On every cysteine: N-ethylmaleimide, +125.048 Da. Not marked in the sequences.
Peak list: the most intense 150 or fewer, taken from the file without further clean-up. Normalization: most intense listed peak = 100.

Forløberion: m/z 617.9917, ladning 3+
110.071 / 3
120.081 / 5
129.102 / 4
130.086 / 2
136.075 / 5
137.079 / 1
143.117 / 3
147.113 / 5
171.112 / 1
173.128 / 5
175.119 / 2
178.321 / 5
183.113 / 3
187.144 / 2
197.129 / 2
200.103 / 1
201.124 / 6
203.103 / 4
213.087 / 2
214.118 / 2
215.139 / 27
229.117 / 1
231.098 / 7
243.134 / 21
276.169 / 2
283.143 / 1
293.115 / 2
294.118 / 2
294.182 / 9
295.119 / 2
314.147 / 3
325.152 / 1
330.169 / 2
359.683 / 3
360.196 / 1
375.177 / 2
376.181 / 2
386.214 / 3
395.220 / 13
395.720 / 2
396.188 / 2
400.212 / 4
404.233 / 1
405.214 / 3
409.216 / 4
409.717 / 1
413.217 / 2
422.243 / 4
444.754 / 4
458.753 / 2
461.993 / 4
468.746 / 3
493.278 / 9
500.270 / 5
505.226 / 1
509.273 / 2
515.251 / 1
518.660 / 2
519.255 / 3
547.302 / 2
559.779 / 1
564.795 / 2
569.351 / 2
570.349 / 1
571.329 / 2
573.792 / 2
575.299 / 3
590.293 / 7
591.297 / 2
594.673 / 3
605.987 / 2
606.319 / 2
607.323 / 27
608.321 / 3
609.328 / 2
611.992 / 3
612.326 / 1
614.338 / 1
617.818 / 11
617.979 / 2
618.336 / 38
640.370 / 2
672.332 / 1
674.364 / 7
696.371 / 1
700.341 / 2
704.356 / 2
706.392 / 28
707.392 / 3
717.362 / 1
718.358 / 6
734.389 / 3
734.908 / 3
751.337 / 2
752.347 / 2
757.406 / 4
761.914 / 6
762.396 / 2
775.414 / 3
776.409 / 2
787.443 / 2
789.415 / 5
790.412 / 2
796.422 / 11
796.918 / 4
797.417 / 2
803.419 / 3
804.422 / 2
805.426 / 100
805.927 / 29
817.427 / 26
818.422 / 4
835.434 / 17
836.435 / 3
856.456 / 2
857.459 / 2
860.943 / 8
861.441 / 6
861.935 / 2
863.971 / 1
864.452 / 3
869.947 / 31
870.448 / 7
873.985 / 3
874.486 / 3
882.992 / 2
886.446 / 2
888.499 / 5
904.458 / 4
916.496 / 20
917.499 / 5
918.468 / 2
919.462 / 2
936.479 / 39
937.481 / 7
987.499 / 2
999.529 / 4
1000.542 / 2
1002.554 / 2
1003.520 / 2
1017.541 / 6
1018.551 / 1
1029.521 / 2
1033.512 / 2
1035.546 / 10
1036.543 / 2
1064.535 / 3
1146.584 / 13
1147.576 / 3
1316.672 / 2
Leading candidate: LESMRTVVTEVNAQFK, 0.99
PTMs: none; Molecular formula: C80H134N22O26S; Neutral mass: 1850.953 Da
Peaks accounted for: y14++ at 805.426; y8 at 936.479; y15++ at 869.947; y14++ iso1 at 805.927; y6 at 706.392; y5 at 607.323; a2 at 215.139; b7 at 817.427; b2 at 243.134; b8 at 916.496; y7 at 835.434; b10 at 1146.584; y14-H2O++ at 796.422; y9 at 1035.546; y4 at 493.278; y2 at 294.182; y15-H2O++ at 860.943; y15++ iso1 at 870.448; y5-NH3 at 590.293; internal-TE at 231.098; y8 iso1 at 937.481; b6 at 718.358; y13++ at 761.914; internal-TV at 201.124; y15-H2O++ iso1 at 861.441; b9 at 1017.541; b9-H2O++ at 500.270; imm(F) at 120.081; internal-TV-CO at 173.128; b8 iso1 at 917.499; a8 at 888.499; y1 at 147.113; b9-H2O at 999.529; y14-H2O++ iso1 at 796.918; b7++ at 409.216; y3 at 422.243; b7-H2O++ at 400.212; internal-TE-CO at 203.103; y1-H2O at 129.102; internal-TV-H2O at 183.113; y8++ at 468.746; y6 iso1 at 707.392; internal-NAQ at 314.147; y7 iso1 at 836.435; y3-NH3 at 405.214; precursor-H2O+++ at 611.992; y5 iso1 at 608.321; b6++ at 359.683; b10-H2O++ at 564.795; b10++ at 573.792; y8-H2O at 918.468; y14-H2O++ iso2 at 797.417; y9 iso1 at 1036.543; y5-NH3 iso1 at 591.297; b3 at 330.169; y1-NH3 at 130.086; b8++ at 458.753; b9++ at 509.273; internal-VN at 214.118; b6-H2O at 700.341; y5 iso2 at 609.328; internal-TE-H2O at 213.087; y15-H2O++ iso2 at 861.935; internal-VNAQ at 413.217; b9 iso1 at 1018.551; internal-AQ at 200.103; precursor-H2O+++ iso1 at 612.326; b7++ iso1 at 409.717; y3-H2O at 404.233; internal-EV at 229.117

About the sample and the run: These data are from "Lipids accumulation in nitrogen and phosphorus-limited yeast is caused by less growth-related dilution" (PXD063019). The study's record names Yarrowia lipolytica and Rhodotorula toruloides. Proteolytic enzyme: trypsin. Ions fragmented via HCD.